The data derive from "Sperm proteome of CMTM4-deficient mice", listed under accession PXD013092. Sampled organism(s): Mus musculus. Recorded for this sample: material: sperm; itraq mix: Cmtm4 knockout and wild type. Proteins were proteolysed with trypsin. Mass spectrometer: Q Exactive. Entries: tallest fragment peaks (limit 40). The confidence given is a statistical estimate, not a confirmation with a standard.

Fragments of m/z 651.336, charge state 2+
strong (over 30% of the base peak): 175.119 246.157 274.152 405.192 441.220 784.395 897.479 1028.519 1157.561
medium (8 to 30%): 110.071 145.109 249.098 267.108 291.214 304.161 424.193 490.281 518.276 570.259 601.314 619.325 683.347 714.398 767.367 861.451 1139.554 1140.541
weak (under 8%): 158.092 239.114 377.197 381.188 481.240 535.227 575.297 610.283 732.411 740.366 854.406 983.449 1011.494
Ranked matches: {"(itraq4)-EMITLEHER": 0.99}
Modifications: an iTRAQ 4-plex tag on the N-terminus
Formula: C52[13C]3H92N15[15N]O18S
Matched intensity: 80%
From protein: DPY30 domain-containing protein 1 (Dydc1, Q9D9T0)
Taxon: Mus musculus
Precursor neutral mass: 1300.657 Da
Peak labels:
110.071,immonium H
145.109,whole tag
158.092,y1-NH3
175.119,y1
239.114,int EH-CO
246.157,a1
249.098,int EH-H2O
267.108,int EH
274.152,b1
304.161,y2
377.197,a2
405.192,b2
424.193,y3-NH3
441.220,y3
481.240,int TLEH
490.281,a3
518.276,b3
570.259,y4
601.314,b4-H2O
619.325,b4
683.347,y5
714.398,b5-H2O
732.411,b5
767.367,y6-NH3
784.395,y6
861.451,b6
897.479,y7
1011.494,y8-NH3
1028.519,y8